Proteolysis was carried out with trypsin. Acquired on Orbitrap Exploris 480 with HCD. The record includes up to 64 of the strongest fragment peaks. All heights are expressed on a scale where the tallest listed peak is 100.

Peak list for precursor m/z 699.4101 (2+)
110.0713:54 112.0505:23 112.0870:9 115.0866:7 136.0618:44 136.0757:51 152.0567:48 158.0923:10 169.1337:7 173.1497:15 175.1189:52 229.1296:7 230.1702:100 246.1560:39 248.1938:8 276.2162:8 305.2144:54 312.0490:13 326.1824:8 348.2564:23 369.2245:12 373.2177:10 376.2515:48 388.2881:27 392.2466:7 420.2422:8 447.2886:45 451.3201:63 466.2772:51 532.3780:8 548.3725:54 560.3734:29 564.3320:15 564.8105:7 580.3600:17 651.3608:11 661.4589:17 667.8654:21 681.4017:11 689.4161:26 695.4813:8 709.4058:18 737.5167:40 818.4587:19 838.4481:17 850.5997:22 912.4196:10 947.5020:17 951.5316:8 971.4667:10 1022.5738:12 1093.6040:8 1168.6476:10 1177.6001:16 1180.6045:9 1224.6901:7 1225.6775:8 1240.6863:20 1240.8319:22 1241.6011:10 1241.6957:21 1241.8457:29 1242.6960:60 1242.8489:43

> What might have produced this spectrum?
[TMTpro]-AALEEEK[TMTpro], probability 99%

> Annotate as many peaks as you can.
whole tag 305.2144, a1 348.2564, b1 376.2515, b2 447.2886, y1 451.3201, a3 532.3780, b3 560.3734, y2 580.3600, b4 689.4161, y3 709.4058, b5 818.4587, y4 838.4481, b6 947.5020, y5 951.5316, y6 1022.5738